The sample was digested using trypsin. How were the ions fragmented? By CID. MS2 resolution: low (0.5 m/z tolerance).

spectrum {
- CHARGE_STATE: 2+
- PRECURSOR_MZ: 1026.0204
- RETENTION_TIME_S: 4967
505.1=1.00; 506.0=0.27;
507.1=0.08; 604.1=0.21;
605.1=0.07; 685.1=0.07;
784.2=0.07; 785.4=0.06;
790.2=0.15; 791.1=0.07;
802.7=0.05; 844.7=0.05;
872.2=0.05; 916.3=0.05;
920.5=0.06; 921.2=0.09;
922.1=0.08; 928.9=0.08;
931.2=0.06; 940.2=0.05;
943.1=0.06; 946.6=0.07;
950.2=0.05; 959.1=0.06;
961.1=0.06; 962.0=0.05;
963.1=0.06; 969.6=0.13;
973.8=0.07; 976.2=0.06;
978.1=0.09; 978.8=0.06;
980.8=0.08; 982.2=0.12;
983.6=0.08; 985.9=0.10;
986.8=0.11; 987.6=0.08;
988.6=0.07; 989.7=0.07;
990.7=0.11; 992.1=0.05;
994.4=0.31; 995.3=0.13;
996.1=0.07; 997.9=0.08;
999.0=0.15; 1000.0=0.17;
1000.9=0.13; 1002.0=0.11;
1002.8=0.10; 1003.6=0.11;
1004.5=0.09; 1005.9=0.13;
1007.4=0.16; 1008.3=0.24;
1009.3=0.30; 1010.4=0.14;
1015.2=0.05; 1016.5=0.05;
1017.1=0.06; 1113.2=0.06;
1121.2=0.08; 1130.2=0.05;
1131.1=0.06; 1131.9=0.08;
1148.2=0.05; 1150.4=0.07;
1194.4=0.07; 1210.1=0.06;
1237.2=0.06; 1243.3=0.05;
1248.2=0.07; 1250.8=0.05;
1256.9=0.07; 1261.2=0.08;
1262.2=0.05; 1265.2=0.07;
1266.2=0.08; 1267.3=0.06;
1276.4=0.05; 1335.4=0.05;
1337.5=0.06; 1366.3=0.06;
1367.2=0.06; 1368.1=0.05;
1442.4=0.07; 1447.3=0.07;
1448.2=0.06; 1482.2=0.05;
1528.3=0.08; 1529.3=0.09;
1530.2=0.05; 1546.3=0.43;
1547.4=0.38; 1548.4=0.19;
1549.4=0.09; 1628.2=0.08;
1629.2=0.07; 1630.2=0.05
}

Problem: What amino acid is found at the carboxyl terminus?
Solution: K (lysine).

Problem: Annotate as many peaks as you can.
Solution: 505.1 = y4; 604.1 = y5; 790.2 = y6; 921.2 = y7; 1121.2 = y9; 969.6 = y17^2+; 685.1 = b6; 1546.3 = b14; 506.0 = y4 isotope; 605.1 = y5 isotope; 791.1 = y6 isotope; 1547.4 = b14 isotope

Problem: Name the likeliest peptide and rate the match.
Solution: IPLVFDTGSSLMWVPC[Carbamidomethyl]TK - 0.99

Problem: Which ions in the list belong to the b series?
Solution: b6 and b14.

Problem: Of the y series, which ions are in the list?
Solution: y4, y5, y6, y7, y9 and y17.

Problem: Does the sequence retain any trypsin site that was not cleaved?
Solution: It has none.

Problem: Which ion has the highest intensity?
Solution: That's y4 at m/z 505.1, in other words the last 4 residues (PCTK), charge 1+.